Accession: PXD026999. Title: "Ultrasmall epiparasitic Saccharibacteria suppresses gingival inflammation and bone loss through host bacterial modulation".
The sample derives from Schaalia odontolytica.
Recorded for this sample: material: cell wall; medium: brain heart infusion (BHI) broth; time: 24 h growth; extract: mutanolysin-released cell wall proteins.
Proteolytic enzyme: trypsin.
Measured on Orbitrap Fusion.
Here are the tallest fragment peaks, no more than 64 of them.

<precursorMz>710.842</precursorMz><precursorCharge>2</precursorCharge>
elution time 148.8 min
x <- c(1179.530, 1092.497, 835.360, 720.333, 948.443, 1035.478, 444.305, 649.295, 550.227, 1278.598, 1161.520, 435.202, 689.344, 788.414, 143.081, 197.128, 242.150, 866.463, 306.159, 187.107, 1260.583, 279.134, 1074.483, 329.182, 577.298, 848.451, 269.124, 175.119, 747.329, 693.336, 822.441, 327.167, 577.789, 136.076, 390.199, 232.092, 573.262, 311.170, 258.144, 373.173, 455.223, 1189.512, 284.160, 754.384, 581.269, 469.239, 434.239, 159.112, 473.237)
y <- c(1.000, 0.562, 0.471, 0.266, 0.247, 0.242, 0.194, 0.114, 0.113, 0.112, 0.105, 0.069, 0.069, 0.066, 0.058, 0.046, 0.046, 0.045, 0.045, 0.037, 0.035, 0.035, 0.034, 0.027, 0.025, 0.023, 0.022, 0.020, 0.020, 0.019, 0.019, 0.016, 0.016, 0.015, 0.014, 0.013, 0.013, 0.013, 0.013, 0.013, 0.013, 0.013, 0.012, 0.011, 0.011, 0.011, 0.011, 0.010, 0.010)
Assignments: 175.119 y1 +R | 306.159 y2 +M | 435.202 y3 +E | 550.227 y4 +D | 649.295 y5 +V | 720.333 y6 +A | 835.360 y7 +D | 948.443 y8 +L | 1035.478 y9 +S | 1092.497 y10 +G | 1179.530 y11 +S | 1278.598 y12 +V | 143.081 b2 +AA | 242.150 b3 +V | 329.182 b4 +S | 473.237 b6 +GS | 1074.483 y10-H2O | 1161.520 y11-H2O | 581.269 y11-H2O^2+ | 1260.583 y12-H2O | 311.170 b4-H2O | 455.223 b6-H2O | 159.112 internal VS-CO | 187.107 internal VS | 232.092 internal SGS | 258.144 internal AVS | 373.173 internal GSLD
Suggested sequence: AAVSGSLDAVDEMR (secure, 99%)
Formula: C57H97N17O23S
Calculated monoisotopic mass: 1419.6664 Da
Explained intensity: 84%
Bonds covered: 12 of 13
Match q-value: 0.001
Observed mass: 1419.669 Da
Order taken from the database: none